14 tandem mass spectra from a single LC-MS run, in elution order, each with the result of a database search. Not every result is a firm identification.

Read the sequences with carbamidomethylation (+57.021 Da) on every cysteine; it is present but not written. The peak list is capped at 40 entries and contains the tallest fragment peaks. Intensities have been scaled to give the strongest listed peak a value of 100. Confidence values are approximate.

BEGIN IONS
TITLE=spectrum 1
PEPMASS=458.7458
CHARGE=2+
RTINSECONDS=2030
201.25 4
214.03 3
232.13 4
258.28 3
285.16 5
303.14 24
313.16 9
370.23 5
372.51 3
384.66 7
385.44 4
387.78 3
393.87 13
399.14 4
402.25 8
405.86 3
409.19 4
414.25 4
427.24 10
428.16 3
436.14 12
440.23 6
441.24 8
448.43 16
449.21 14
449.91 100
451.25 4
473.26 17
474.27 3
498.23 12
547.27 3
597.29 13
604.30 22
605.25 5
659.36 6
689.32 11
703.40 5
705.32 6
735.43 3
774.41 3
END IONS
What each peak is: 214.03 (b3); 285.16 (a4); 303.14 (y6^2); 313.16 (b4); 370.23 (b5); 387.78 (y8^2); 448.43 (y4); 449.91 (parent-18^2); 451.25 (b6-18); 547.27 (y5); 604.30 (y6); 605.25 (y6 iso1); 703.40 (y7); 774.41 (y8)
Top hit: AAAVGVSADR (secure, 99%)

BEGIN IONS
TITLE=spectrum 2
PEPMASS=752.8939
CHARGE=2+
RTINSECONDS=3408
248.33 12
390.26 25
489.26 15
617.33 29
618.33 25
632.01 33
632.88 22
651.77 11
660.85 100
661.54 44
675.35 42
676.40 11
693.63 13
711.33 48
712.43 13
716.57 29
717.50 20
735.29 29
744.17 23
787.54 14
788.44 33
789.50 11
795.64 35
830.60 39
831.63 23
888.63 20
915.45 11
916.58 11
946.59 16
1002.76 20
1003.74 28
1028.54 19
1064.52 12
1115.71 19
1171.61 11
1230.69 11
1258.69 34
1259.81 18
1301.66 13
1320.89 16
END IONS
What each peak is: 390.26 (y4); 489.26 (y5); 617.33 (y6); 660.85 (y13^2); 716.57 (y7); 744.17 (parent-18^2); 787.54 (y8); 888.63 (b9); 916.58 (y9); 1003.74 (y10); 1115.71 (b11); 1230.69 (b12); 1301.66 (b13); 1320.89 (y13)
Top hit: AIGPYSQ(+0.98)AVQVDAGK (favoured, 80%)

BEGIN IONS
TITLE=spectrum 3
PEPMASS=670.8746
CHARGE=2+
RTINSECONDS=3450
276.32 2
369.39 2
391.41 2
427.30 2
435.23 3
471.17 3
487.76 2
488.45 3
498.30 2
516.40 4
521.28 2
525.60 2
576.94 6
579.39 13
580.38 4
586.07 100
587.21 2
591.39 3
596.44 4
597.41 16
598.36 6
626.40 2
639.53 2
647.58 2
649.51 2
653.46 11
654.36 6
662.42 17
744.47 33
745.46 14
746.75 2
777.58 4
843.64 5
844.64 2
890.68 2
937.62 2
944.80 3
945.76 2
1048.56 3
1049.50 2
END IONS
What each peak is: 369.39 (a4); 498.30 (b5); 579.39 (b6-18); 586.07 (y11^2); 597.41 (b6); 598.36 (b6 iso1); 744.47 (y7); 745.46 (y7 iso1); 843.64 (y8); 844.64 (y8 iso1)
Top hit: GLPETVPATTLNK (probable, 90%)

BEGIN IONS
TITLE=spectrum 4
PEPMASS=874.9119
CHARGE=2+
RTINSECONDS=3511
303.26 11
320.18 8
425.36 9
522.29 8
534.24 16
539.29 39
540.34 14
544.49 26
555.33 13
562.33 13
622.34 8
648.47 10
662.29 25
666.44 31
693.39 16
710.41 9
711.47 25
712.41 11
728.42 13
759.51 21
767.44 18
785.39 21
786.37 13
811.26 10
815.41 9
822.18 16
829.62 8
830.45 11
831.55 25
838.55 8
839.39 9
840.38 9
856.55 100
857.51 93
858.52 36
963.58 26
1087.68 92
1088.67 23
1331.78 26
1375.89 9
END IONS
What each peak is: 666.44 (y13^2); 728.42 (y7-18); 811.26 (y15^2); 815.41 (a9); 839.39 (y16^2); 963.58 (y9); 1331.78 (y13)
Top hit: AGCEPGTLGCNLSVASR (uncertain, 50%)

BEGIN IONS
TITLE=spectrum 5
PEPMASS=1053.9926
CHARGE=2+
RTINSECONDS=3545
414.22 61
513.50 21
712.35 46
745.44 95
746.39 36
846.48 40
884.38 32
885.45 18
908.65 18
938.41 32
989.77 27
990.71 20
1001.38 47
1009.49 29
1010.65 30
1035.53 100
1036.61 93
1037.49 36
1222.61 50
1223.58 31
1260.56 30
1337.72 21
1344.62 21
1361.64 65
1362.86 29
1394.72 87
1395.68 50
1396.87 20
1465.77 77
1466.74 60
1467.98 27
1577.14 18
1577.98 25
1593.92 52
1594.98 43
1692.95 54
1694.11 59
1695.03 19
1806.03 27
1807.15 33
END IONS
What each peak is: 414.22 (b3); 513.50 (b4); 712.35 (b6); 745.44 (y7); 746.39 (y7 iso1); 846.48 (y8); 884.38 (b8); 885.45 (b8 iso1); 1222.61 (y11); 1223.58 (y11 iso1); 1260.56 (b11); 1337.72 (y12); 1344.62 (b12-17); 1361.64 (b12); 1394.72 (y13); 1395.68 (y13 iso1); 1465.77 (y14); 1466.74 (y14 iso1); 1593.92 (y15); 1594.98 (y15 iso1); 1692.95 (y16); 1694.11 (y16 iso1); 1806.03 (y17); 1807.15 (y17 iso1)
Top hit: YHIVQAGDSCETPAGTFPR via the M+1 peak (secure, 99%)

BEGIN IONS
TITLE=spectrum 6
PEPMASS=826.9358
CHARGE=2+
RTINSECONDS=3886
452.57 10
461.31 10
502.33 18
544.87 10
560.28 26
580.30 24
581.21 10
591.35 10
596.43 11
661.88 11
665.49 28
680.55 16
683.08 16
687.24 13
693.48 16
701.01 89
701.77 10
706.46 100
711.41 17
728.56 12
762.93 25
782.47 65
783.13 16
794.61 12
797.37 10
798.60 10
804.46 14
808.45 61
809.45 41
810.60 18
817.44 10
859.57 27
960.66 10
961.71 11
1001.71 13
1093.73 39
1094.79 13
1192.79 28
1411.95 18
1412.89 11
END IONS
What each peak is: 461.31 (y4); 560.28 (y5); 580.30 (b6); 581.21 (b6 iso1); 665.49 (a7 or b13^2); 693.48 (b7); 701.01 (b14^2); 706.46 (y14^2); 762.93 (y15^2); 782.47 (b15^2); 794.61 (b8); 859.57 (y8); 960.66 (y9 or b10-18); 961.71 (b10-17); 1093.73 (b11); 1094.79 (b11 iso1); 1192.79 (b12); 1411.95 (y14); 1412.89 (y14 iso1)
Top hit: KLPGPSLTPSDVHAYA (secure, 99%)

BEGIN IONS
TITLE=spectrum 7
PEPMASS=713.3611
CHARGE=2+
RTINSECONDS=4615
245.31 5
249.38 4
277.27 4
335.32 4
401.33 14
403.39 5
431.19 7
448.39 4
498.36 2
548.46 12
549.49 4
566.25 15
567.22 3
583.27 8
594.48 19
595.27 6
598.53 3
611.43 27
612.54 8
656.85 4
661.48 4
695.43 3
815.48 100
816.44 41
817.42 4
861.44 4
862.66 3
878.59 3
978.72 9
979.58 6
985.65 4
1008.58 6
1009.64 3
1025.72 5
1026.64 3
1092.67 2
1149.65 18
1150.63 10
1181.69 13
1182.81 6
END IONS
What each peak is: 245.31 (y2); 249.38 (a2); 277.27 (b2); 401.33 (y3); 431.19 (b4-17); 448.39 (b4); 548.46 (y4); 549.49 (y4 iso1); 594.48 (b5-17); 611.43 (b5); 612.54 (b5 iso1); 661.48 (y5); 815.48 (y7); 816.44 (y7 iso1); 861.44 (b8-17); 878.59 (b8); 978.72 (y8); 979.58 (y8 iso1); 1008.58 (b9-17); 1009.64 (b9-17 iso1); 1025.72 (b9); 1026.64 (b9 iso1); 1092.67 (y9); 1149.65 (y10); 1150.63 (y10 iso1); 1181.69 (b10); 1182.81 (b10 iso1)
Top hit: LYGNYPGLFRPE (secure, 99%)

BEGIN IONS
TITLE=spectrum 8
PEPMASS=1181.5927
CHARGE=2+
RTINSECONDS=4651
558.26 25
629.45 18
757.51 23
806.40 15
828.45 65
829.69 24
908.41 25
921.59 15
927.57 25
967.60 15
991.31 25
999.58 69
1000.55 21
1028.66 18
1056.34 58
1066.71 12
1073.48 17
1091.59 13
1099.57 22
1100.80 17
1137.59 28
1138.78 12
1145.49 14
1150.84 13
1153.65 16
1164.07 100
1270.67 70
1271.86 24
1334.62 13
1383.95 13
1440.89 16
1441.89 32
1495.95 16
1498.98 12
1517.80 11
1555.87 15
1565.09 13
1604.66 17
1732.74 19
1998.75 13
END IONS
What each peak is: 558.26 (b5-18); 629.45 (y7); 757.51 (y8); 806.40 (b7); 828.45 (y9); 921.59 (b8); 927.57 (y10); 999.58 (y21^2); 1028.66 (y11); 1056.34 (y22^2); 1073.48 (b10-18); 1091.59 (b10); 1099.57 (y12); 1137.59 (y23^2); 1270.67 (y14); 1271.86 (y14 iso1); 1383.95 (y15); 1440.89 (y16); 1555.87 (y17); 1604.66 (b16); 1732.74 (b17)
Top hit: SYLPDTEDGLGNATVAQGVGAGLR via the M+1 peak (secure, 99%)

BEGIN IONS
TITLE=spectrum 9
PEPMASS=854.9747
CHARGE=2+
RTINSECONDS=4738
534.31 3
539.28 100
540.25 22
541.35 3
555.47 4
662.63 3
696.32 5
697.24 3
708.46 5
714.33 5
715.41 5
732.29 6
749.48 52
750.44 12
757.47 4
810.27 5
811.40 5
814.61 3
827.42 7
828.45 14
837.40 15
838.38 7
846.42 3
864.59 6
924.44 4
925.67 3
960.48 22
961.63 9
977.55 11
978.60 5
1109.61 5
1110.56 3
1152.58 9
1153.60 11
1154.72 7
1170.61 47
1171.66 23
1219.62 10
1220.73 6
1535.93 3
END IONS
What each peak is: 539.28 (y5); 540.25 (y5 iso1); 696.32 (y13^2); 714.33 (b7-18); 715.41 (b7-17); 732.29 (b7); 749.48 (y7); 750.44 (y7 iso1); 827.42 (b8-18); 828.45 (b8-17); 864.59 (y8); 960.48 (b9); 961.63 (b9 iso1); 977.55 (y9); 978.60 (y9 iso1); 1152.58 (b11-18); 1153.60 (b11-17); 1154.72 (b11-17 iso1); 1170.61 (b11); 1171.66 (b11 iso1); 1219.62 (y11); 1220.73 (y11 iso1)
Top hit: FVATANQLDPIPGPLR (probable, 90%)

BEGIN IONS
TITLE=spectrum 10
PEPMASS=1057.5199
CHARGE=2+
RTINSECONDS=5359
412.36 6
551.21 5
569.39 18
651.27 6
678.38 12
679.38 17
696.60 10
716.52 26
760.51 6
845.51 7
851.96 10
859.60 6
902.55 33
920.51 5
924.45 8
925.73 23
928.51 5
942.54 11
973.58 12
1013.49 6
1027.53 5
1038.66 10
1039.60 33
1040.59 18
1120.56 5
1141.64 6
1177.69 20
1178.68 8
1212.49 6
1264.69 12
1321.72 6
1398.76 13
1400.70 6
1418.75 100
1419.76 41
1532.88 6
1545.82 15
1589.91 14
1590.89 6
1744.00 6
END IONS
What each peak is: 412.36 (b3); 569.39 (y5); 678.38 (b6-18); 679.38 (b6-17); 696.60 (b6); 716.52 (y6); 845.51 (y7); 851.96 (y17^2); 902.55 (y8); 920.51 (b9-17); 925.73 (y18^2); 973.58 (y9); 1120.56 (y10); 1141.64 (b11); 1177.69 (y11); 1178.68 (y11 iso1); 1264.69 (y12); 1321.72 (y13); 1398.76 (b14); 1400.70 (y14-18); 1418.75 (y14); 1419.76 (y14 iso1); 1532.88 (y15); 1545.82 (b15); 1589.91 (y16); 1590.89 (y16 iso1); 1744.00 (b17)
Top hit: TYFLGNPGSGFAGEFPTPVR (secure, 99%)

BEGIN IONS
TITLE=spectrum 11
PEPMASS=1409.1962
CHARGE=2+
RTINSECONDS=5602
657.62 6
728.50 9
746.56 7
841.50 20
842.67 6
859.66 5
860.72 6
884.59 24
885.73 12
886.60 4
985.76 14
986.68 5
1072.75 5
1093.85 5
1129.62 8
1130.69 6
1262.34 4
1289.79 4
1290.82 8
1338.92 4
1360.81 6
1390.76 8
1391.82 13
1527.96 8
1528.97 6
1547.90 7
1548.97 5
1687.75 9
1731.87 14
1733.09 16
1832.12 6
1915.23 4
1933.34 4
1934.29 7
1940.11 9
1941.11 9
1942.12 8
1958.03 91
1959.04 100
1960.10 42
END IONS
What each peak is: 657.62 (b6-18); 728.50 (b7-18); 746.56 (b7); 841.50 (b8-18); 842.67 (b8-18 iso1); 859.66 (b8); 884.59 (y7); 885.73 (y7 iso1); 985.76 (y8); 986.68 (y8 iso1); 1072.75 (y9); 1129.62 (y10); 1130.69 (y10 iso1); 1289.79 (y11); 1360.81 (y12); 1527.96 (b15); 1528.97 (b15 iso1); 1687.75 (b16); 1731.87 (y16); 1832.12 (b18); 1940.11 (y18-18); 1941.11 (y18-18 iso1); 1958.03 (y18); 1959.04 (y18 iso1)
Top hit: ALTLFEALPEGQEGACGSTPEEQLLR via the M+1 peak (probable, 90%)

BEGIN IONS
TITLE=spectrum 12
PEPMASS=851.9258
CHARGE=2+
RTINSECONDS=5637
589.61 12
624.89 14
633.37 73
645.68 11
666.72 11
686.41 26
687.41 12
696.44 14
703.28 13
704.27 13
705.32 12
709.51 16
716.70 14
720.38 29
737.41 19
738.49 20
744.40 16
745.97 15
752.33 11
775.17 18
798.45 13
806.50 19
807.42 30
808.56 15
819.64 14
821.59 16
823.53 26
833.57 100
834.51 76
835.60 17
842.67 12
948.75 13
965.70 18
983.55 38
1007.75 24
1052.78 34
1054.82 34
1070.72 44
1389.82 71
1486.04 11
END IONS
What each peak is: 633.37 (y7); 696.44 (b7); 720.38 (y8); 821.59 (y9); 965.70 (b9-18); 983.55 (b9); 1007.75 (y10); 1052.78 (b10-18); 1070.72 (b10); 1389.82 (y14); 1486.04 (b15)
Top hit: LTVPLGDWTSPGGGFQA (probable, 90%)

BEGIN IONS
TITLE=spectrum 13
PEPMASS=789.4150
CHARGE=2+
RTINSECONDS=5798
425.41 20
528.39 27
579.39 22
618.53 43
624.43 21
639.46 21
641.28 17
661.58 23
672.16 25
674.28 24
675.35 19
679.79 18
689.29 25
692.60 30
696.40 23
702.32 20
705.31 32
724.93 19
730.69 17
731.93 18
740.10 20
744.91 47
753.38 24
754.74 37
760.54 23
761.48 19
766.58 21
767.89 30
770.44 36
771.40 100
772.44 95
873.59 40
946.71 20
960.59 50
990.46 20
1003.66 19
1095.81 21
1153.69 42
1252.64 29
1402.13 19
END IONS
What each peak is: 425.41 (b4); 618.53 (y6); 705.31 (y7); 760.54 (b7); 873.59 (b8); 960.59 (b9); 990.46 (y10); 1153.69 (y11); 1252.64 (y12)
Top hit: VLLVYGDLSPWSASA (secure, 99%)

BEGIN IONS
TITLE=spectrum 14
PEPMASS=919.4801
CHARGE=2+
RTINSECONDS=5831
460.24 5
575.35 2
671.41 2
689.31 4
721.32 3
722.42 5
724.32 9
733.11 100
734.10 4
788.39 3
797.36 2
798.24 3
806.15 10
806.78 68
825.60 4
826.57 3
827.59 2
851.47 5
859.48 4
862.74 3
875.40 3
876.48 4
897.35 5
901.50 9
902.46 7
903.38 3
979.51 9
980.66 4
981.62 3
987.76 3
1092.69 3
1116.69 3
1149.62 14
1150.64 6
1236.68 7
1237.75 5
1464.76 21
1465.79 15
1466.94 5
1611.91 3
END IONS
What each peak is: 460.24 (y4); 575.35 (y5); 671.41 (b6-18); 689.31 (b6); 722.42 (y6); 724.32 (y13-18^2 or y13-17^2); 733.11 (y13^2); 806.78 (y14^2); 851.47 (y7); 859.48 (b8); 979.51 (y8); 980.66 (y8 iso1); 1092.69 (y9); 1116.69 (b10); 1149.62 (y10); 1150.64 (y10 iso1); 1236.68 (y11); 1237.75 (y11 iso1); 1464.76 (y13); 1465.79 (y13 iso1); 1611.91 (y14)
Top hit: ILFPMSGLQEFDATLR (secure, 99%)

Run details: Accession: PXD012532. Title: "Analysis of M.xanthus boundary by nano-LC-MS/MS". Sample: Myxococcus xanthus DK 1622. Conditions of this sample: strain: DK1622; material: colony cells from interaction zone; medium: CTT agar (1.5%); pairing: wild type with wild type (non-boundary); genotype: wild type. Proteins were digested with trypsin. Acquired on LTQ Orbitrap Velos with CID. Expect fragment mass errors of up to 0.5 m/z.